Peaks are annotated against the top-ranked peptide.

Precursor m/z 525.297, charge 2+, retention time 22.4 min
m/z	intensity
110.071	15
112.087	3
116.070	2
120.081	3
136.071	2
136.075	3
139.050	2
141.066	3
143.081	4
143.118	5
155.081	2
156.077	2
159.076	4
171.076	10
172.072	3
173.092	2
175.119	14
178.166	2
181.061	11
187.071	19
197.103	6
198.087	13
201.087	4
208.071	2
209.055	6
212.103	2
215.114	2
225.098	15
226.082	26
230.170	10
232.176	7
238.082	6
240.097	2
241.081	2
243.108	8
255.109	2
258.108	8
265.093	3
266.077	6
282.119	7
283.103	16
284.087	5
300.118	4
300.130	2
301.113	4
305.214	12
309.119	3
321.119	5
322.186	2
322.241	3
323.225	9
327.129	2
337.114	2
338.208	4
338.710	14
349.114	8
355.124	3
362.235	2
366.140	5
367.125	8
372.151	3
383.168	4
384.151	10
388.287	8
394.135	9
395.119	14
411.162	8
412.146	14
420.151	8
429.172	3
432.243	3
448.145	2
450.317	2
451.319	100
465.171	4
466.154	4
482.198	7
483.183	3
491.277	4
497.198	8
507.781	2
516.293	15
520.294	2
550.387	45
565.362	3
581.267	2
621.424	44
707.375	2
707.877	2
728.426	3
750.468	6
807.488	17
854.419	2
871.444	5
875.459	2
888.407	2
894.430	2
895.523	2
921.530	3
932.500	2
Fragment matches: 451.32 -> y1 +K(tmtpro); 550.39 -> y2 +V; 621.42 -> y3 +A; 750.47 -> y4 +E; 807.49 -> y5 +G; 921.53 -> y6 +N; 243.11 -> b2 +QN; 300.13 -> b3 +G; 429.17 -> b4 +E; 225.10 -> b2-18; 226.08 -> b2-17; 282.12 -> b3-18; 283.10 -> b3-17; 411.16 -> b4-18; 412.15 -> b4-17; 482.20 -> b5-18; 483.18 -> b5-17; 581.27 -> b6-18; 215.11 -> a2; 516.29 -> prec-18(2+); 159.08 -> GE-28 internal; 172.07 -> NG internal; 173.09 -> EA-28 internal; 187.07 -> GE internal; 201.09 -> EA internal; 240.10 -> GEA-18 internal; 258.11 -> GEA internal; 301.11 -> NGE internal; 372.15 -> NGEA internal; 305.21 -> tag ion
Likeliest peptide: QNGEAVK(tmtpro) [0.99]
Calculated mass: 1048.5838 Da | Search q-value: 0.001 | Protein match: Immunoglobulin heavy constant mu (IGHM, P01871) | Observed mass: 1048.579 Da | Order not shown by the fragments: none

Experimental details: Taxonomy: Homo sapiens. Proteins were proteolysed with trypsin. Instrument used: Orbitrap Exploris 480. Fragmentation used: HCD.